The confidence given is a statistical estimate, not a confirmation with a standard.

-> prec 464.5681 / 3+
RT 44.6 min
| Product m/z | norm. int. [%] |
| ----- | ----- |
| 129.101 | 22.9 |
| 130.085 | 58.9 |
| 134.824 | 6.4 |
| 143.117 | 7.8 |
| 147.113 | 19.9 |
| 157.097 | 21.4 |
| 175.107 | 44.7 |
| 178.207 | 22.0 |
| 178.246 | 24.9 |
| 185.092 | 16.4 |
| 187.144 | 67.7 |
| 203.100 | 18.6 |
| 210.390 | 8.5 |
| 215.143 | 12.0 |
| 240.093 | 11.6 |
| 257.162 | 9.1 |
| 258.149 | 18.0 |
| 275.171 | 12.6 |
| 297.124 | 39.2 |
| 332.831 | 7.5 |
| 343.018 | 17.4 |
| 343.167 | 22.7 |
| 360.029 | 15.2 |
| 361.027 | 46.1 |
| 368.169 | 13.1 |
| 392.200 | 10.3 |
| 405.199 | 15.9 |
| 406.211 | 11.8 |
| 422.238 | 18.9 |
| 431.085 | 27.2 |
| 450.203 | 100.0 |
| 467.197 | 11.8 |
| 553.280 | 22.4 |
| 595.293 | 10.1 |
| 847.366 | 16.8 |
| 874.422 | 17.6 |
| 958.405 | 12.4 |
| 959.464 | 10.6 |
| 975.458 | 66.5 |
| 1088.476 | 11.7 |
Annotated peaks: y1-H2O = 129.10, y1-NH3 = 130.09, y1 = 147.11, a2 = 175.11, b2-H2O = 185.09, b2 = 203.10, y2-H2O = 257.16, y2-NH3 = 258.15, y2 = 275.17, y3 = 422.24, y4 = 553.28, y10++ = 595.29, y8 = 975.46
Sequence: TTTITGLEMFQK with a sodium ion in place of a proton (+21.982 Da) (unlocalised) - good, 90%

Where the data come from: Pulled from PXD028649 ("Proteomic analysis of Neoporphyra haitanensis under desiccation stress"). Source species: Pyropia haitanensis. Freeze-dried thalli lysed in SDT buffer, acetone-precipitated, trypsin-digested, desalted; peptides fractionated and analysed by nano-LC (Easy-nLC 1200, PepMap C18) MS/MS on an Orbitrap Fusion Lumos; label-free quantification. Recorded for this sample: material: thalli; treatment: desiccation to 5% relative water content. Enzyme: trypsin. Precursors were fragmented using HCD; instrument: Orbitrap Fusion Lumos.